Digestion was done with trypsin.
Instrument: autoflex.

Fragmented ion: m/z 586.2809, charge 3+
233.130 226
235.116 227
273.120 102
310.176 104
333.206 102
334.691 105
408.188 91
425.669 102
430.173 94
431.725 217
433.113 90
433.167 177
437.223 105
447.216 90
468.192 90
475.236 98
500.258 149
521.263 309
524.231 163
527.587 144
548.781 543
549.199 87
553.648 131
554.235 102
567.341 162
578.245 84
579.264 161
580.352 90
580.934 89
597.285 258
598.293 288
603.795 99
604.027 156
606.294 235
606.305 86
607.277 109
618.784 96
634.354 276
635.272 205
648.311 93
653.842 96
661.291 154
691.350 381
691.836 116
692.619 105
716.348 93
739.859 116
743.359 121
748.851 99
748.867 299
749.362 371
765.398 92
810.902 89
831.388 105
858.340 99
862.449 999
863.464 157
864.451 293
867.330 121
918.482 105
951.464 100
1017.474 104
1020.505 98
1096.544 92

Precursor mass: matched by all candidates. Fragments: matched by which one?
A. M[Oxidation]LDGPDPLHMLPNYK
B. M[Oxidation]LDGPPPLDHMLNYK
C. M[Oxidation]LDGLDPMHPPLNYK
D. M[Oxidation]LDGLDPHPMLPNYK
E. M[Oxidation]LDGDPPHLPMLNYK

Choose D, M[Oxidation]LDGLDPHPMLPNYK. How many b and y ions match? 8 for A, 4 for B, 10 for C, 15 for D and 5 for E.

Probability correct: 0.99
Ions assigned:
a2 233.130
internal PH 235.116
y2 310.176
y7 2+ 431.725
b4 433.167
y8 2+ 500.258
y4 521.263
y9 2+ 548.781
y10-H2O 2+ 597.285
y10 2+ 606.294
b11 2+ 618.784
y5 634.354
y11-H2O 2+ 653.842
b6 661.291
y12 2+ 691.350
y13-H2O 2+ 739.859
y13 2+ 748.867
y13 2+ isotope 749.362
y6 765.398
y7 862.449
y9 1096.544